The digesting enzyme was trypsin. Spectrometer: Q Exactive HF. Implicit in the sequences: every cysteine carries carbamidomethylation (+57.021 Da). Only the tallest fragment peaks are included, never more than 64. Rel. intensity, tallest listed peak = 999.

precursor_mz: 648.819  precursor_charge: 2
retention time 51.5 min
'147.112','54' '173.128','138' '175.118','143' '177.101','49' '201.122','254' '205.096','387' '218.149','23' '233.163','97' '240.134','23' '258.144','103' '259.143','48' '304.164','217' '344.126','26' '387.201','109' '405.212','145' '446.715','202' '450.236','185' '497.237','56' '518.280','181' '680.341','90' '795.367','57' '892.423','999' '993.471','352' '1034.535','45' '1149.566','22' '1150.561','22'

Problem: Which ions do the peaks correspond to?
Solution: 147.112 [y1], 177.101 [a2], 201.122 [y2-NH3], 205.096 [b2], 218.149 [y2], 240.134 [int. GVT-H2O], 258.144 [int. GVT], 304.164 [b3], 344.126 [int. PDM], 387.201 [b4-H2O], 405.212 [b4], 446.715 [y8^2+], 450.236 [y4], 497.237 [y9^2+], 680.341 [y6], 795.367 [y7], 892.423 [y8], 993.471 [y9], 1149.566 [y11], 1150.561 [y11 iso1]

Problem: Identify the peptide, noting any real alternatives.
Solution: FGVTPDMVTMAK, 99%